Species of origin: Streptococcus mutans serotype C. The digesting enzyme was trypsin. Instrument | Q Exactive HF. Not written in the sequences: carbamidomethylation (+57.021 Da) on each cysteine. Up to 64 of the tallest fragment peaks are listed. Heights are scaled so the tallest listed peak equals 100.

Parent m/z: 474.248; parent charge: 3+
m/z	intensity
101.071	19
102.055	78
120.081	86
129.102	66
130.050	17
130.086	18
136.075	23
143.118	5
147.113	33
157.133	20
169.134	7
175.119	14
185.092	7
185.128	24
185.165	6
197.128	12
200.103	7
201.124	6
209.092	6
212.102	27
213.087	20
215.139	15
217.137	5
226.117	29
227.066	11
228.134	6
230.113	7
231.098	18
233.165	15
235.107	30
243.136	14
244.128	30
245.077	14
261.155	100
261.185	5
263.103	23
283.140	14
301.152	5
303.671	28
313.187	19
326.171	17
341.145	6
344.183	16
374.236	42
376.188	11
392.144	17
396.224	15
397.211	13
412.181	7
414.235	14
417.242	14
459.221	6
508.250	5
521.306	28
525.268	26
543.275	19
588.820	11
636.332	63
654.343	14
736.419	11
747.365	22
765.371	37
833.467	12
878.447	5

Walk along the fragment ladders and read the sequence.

The precursor ion (m/z 474.248, charge 3+) has a neutral mass of 1419.722 Da.

In the y series, reading runs from the C-terminus and begins at water plus a proton (19.018):
y1 147.113: +128.095 = K
y2 261.155: +114.042 = N
y3 374.236: +113.081 = L/I
y4 521.306: +147.070 = F
y5 636.332: +115.026 = D
y6 765.371: +129.039 = E
Mass difference, last y ion to MH+: 655.36 = a gap (residues unknown)

b series read N-terminus first; origin at a proton (1.007):
b2 185.128: +184.121 = a gap, perhaps A + L/I
b3 313.187: +128.059 = Q
b4 414.235: +101.048 = T
b5 543.275: +129.040 = E

The complement of y 765.371 lies 113.09 from b 543.275: L/I

So far the sequence reads (184.121 Da)QTELEDFLNK, with masses in place of the unread parts. Read L as L or I.

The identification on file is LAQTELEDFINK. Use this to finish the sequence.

- LA: calculated 184.121, observed 184.121
Calculated mass 1419.725 Da; observed 1419.722 Da.

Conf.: confident
Matched peaks: immonium Q 101.071 | immonium E 102.055 | immonium F 120.081 | y1-H2O 129.102 | y1-NH3 130.086 | y1 147.113 | a2 157.133 | b2 185.128 | int(AQ) 200.103 | int(QT-H2O) 212.102 | int(TE-H2O) 213.087 | int(ED-H2O) 227.066 | int(IN) 228.134 | int(QT) 230.113 | int(TE) 231.098 | int(DF-CO) 235.107 | y2-NH3 244.128 | int(ED) 245.077 | y2 261.155 | int(DF) 263.103 | int(AQT-H2O) 283.140 | int(AQT) 301.152 | b3 313.187 | int(TEL-H2O) 326.171 | int(TEL) 344.183 | y3 374.236 | int(DFI) 376.188 | int(EDF) 392.144 | b4-H2O 396.224 | b4-NH3 397.211 | b4 414.235 | y4 521.306 | b5-H2O 525.268 | b5 543.275 | y5 636.332 | y6-H2O 747.365 | y6 765.371